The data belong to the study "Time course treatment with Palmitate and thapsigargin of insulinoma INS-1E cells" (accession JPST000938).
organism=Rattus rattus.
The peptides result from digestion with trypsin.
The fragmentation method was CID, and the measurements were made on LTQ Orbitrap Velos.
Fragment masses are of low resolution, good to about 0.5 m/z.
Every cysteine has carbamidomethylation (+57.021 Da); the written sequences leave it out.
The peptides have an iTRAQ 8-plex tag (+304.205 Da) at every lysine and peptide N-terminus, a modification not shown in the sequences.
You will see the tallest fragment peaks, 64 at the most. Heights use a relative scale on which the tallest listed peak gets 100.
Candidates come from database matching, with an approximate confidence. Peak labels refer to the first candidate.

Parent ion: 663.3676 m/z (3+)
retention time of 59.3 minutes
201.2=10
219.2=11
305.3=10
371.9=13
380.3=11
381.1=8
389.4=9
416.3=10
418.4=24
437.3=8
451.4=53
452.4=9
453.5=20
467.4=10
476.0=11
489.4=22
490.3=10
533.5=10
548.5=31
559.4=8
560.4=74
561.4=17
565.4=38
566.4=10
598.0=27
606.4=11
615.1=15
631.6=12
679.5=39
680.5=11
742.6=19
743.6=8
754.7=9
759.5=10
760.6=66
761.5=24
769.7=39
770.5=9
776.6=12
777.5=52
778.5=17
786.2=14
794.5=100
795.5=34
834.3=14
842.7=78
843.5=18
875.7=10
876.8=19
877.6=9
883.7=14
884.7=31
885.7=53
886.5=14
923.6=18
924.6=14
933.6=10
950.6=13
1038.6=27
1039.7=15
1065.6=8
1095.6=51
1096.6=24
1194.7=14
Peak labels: 451.4 y1 | 565.4 y2 | 679.5 y3 | 794.5 y4 | 950.6 y6 | 476.0 y6++ | 1065.6 y7 | 533.5 y7++ | 615.1 y8++ | 786.2 y12++ | 418.4 b1 | 489.4 b2 | 560.4 b3 | 923.6 b6 | 1038.6 b7 | 1095.6 b8 | 548.5 b8++ | 1194.7 b9 | 598.0 b9++ | 769.7 b12++ | 933.6 y6-NH3 | 742.6 b5-H2O | 453.5 b6-H2O++ | 760.6 b5 or b12-H2O++ | 452.4 y1 13C | 490.3 b2 13C | 561.4 b3 13C | 566.4 y2 13C | 680.5 y3 13C | 743.6 b5-H2O 13C | 795.5 y4 13C | 924.6 b6 13C | 1039.7 b7 13C | 1096.6 b8 13C
Sequences that fit:
* LAAVTYN(+0.98)GVDNNK (98%)
Elemental formula: C73[13C]14H142N22[15N]2O28 | Monoisotopic mass: 1987.0836 Da | Explained intensity: 63% | Bond coverage: 11 of 12 | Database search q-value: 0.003 | Order not fixed by the main ion series: V4-T5